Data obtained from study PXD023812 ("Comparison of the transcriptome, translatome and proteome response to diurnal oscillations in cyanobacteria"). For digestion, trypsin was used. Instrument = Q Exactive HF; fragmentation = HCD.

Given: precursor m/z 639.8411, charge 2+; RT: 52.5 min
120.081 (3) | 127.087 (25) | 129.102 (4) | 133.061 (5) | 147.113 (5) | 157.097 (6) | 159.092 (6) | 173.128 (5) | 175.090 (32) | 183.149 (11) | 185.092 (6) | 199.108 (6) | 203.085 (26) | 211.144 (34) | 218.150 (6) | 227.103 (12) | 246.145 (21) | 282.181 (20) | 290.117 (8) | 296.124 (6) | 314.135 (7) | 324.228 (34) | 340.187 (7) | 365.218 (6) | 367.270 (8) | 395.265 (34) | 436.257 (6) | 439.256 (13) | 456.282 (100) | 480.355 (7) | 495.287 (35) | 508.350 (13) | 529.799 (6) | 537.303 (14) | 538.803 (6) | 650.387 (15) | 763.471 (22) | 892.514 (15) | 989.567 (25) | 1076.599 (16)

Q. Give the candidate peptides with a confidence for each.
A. AMSPELLTAFAK, probability 0.99

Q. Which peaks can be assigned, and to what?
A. 495.287: y9++, 175.090: a2, 203.085: b2, 989.567: y9, 763.471: y7, 1076.599: y10, 650.387: y6, 892.514: y8, 537.303: y5, 290.117: b3, 314.135: int SPE, 340.187: int PEL, 296.124: int SPE-H2O, 529.799: y10-H2O++, 218.150: y2, 436.257: y4, 538.803: y10++, 365.218: y3, 147.113: y1, 129.102: y1-H2O, 120.081: immonium F

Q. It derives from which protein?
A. Slr1196 protein (slr1196, P73344), residues 171 to 182.

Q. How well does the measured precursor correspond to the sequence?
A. The m/z should be 639.8418 in theory, so the error is -1.0 ppm.

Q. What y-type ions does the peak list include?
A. y1, y2, y3, y4, y5, y6, y7, y8, y9 and y10.